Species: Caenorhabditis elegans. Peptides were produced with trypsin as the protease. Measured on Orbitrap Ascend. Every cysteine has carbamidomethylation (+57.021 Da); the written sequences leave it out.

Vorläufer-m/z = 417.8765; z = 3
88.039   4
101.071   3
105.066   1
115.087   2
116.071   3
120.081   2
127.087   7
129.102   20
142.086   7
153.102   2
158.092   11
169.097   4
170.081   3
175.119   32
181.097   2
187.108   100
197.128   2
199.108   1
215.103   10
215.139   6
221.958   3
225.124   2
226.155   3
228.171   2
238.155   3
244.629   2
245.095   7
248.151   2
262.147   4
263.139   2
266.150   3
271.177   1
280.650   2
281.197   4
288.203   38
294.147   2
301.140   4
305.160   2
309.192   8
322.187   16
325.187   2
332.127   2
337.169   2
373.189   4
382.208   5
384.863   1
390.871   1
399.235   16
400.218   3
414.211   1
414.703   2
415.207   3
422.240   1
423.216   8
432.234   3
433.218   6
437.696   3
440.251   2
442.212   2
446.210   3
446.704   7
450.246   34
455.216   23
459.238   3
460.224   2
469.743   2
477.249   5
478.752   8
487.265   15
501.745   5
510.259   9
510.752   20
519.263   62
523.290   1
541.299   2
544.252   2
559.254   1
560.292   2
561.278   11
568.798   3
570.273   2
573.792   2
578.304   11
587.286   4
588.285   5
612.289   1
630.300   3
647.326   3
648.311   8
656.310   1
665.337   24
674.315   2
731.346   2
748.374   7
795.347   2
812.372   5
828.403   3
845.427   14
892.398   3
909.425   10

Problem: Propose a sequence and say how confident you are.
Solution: {"DVKPM[+15.9949]SQQFR": 0.99}

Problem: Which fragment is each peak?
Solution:
175.12 → y1
322.19 → y2
450.25 → y3
578.30 → y4
665.34 → y5
812.37 → y6
909.43 → y7
455.22 → y7++
519.26 → y8++
568.80 → y9++
215.10 → b2
440.25 → b4
587.29 → b5
294.15 → b5++
674.32 → b6
158.09 → y1-NH3
305.16 → y2-NH3
432.23 → y3-H2O
433.22 → y3-NH3
560.29 → y4-H2O
561.28 → y4-NH3
647.33 → y5-H2O
648.31 → y5-NH3
748.37 → y6-CH4SO
795.35 → y6-NH3
845.43 → y7-CH4SO
892.40 → y7-NH3
423.22 → y7-CH4SO++
446.21 → y7-H2O++
446.70 → y7-NH3++
487.27 → y8-CH4SO++
510.26 → y8-H2O++
510.75 → y8-NH3++
325.19 → b3-H2O
422.24 → b4-H2O
523.29 → b5-CH4SO
656.31 → b6-H2O
88.04 → a1
187.11 → a2
226.16 → internal KP
228.17 → internal VK
245.10 → internal PM[+15.9949]
332.13 → internal PM[+15.9949]S
373.19 → internal KPM[+15.9949]
460.22 → internal KPM[+15.9949]S
101.07 → imm(Q)
120.08 → imm(F)

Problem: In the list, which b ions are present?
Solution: b2, b4, b5 and b6.

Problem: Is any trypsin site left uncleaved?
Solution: No.

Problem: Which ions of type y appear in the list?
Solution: y1, y2, y3, y4, y5, y6, y7, y8 and y9.

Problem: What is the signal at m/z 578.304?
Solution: For m/z 578.304, the assignment is y4: the last 4 residues (QQFR), charge 1+.